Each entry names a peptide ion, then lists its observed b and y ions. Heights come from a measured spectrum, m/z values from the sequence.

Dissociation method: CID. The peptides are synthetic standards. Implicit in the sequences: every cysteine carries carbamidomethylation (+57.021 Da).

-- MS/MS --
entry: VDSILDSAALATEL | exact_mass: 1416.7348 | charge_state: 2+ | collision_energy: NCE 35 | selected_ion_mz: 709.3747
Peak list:
1286.647, 47 (b13) / 1203.647, 4 (y12) / 1157.605, 109 (b12) / 1116.615, 16 (y11) / 1056.557, 194 (b11) /
1003.531, 47 (y10) / 985.520, 240 (b10) / 890.447, 82 (y9) / 872.436, 130 (b9) / 801.399, 80 (b8) /
775.420, 88 (y8) / 730.362, 24 (b7) / 688.388, 110 (y7) / 643.330, 999 (b6) / 617.350, 132 (y6) /
546.313, 102 (y5) / 528.303, 90 (b5) / 433.229, 143 (y4) / 415.219, 51 (b4) / 362.192, 75 (y3) /
302.135, 21 (b3) / 261.145, 27 (y2) / 215.103, 7 (b2)

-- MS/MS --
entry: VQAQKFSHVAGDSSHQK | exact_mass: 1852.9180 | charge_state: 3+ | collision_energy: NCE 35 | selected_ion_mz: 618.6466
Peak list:
1442.702, 4 (b14) / 1427.703, 1 (y13) / 1299.608, 7 (y12) / 1268.638, 2 (b12) / 1153.611, 7 (b11) /
1096.590, 4 (b10) / 1065.507, 1 (y10) / 1025.553, 4 (b9) / 928.448, 113 (y9) / 926.484, 77 (b8) /
877.932, 63 (y16²⁺) / 854.414, 94 (b16²⁺) / 829.380, 647 (y8) / 813.903, 999 (y15²⁺) / 790.384, 157 (b15²⁺) /
789.425, 22 (b7) / 758.343, 277 (y7) / 721.855, 17 (b14²⁺) / 714.355, 90 (y13²⁺) / 702.393, 21 (b6) /
701.321, 60 (y6) / 678.339, 15 (b13²⁺) / 650.307, 59 (y12²⁺) / 634.823, 121 (b12²⁺) / 586.294, 297 (y5) /
577.309, 122 (b11²⁺) / 576.773, 27 (y11²⁺) / 555.325, 21 (b5) / 548.799, 194 (b10²⁺) / 533.257, 94 (y10²⁺) /
513.280, 338 (b9²⁺) / 499.262, 255 (y4) / 464.728, 95 (y9²⁺) / 463.746, 255 (b8²⁺) / 427.230, 25 (b4) /
415.194, 25 (y8²⁺) / 412.230, 34 (y3) / 395.216, 6 (b7²⁺) / 379.675, 5 (y7²⁺) / 351.700, 5 (b6²⁺) /
299.171, 63 (b3) / 278.166, 1 (b5²⁺) / 275.171, 22 (y2) / 250.135, 1 (y4²⁺) / 228.134, 158 (b2)

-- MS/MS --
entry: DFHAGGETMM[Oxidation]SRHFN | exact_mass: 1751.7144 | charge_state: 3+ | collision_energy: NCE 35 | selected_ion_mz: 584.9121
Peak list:
1353.567, 1 (y12) / 1336.541, 3 (b12) / 1282.530, 4 (y11) / 1225.509, 1 (y10) / 1180.440, 1 (b11) /
1168.487, 1 (y9) / 1093.408, 4 (b10) / 1039.445, 7 (y8) / 946.372, 23 (b9) / 938.397, 32 (y7) /
815.332, 55 (b8) / 810.838, 156 (b14²⁺) / 807.357, 100 (y6) / 745.817, 404 (y13²⁺) / 737.304, 668 (b13²⁺) /
714.284, 186 (b7) / 677.287, 735 (y12²⁺) / 668.774, 308 (b12²⁺) / 660.321, 120 (y5) / 641.769, 476 (y11²⁺) /
613.258, 99 (y10²⁺) / 590.724, 11 (b11²⁺) / 585.242, 4 (b6) / 584.747, 4 (y9²⁺) / 573.289, 655 (y4) /
547.208, 999 (b10²⁺) / 528.220, 124 (b5) / 520.226, 217 (y8²⁺) / 473.690, 42 (b9²⁺) / 471.199, 267 (b4) /
469.702, 70 (y7²⁺) / 417.188, 22 (y3) / 408.170, 19 (b8²⁺) / 404.182, 59 (y6²⁺) / 400.162, 333 (b3) /
357.646, 31 (b7²⁺) / 293.124, 10 (b6²⁺) / 287.148, 5 (y4²⁺) / 280.129, 74 (y2) / 263.103, 62 (b2) /
236.103, 18 (b4²⁺) / 209.098, 33 (y3²⁺)

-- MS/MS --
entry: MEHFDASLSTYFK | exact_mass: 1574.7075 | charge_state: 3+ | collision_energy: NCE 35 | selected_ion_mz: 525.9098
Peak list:
1315.632, 1 (y11) / 1282.541, 1 (b11) / 1119.478, 1 (b10) / 1031.504, 1 (y9) / 1018.430, 4 (b9) /
931.398, 56 (b8) / 916.477, 11 (y8) / 845.440, 58 (y7) / 818.314, 247 (b7) / 758.408, 178 (y6) /
731.282, 149 (b6) / 722.841, 62 (y12²⁺) / 715.308, 38 (b12²⁺) / 660.245, 53 (b5) / 658.320, 24 (y11²⁺) /
645.324, 999 (y5) / 641.774, 14 (b11²⁺) / 589.790, 8 (y10²⁺) / 560.242, 28 (b10²⁺) / 558.292, 232 (y4) /
545.218, 8 (b4) / 516.256, 15 (y9²⁺) / 509.719, 101 (b9²⁺) / 457.245, 566 (y3) / 423.224, 72 (y7²⁺) /
409.661, 179 (b7²⁺) / 398.149, 16 (b3) / 379.708, 158 (y6²⁺) / 366.145, 60 (b6²⁺) / 330.626, 34 (b5²⁺) /
323.166, 121 (y5²⁺) / 294.181, 31 (y2) / 279.650, 16 (y4²⁺) / 273.112, 2 (b4²⁺) / 261.090, 13 (b2) /
229.126, 17 (y3²⁺) / 199.578, 2 (b3²⁺) / 147.113, 1 (y1)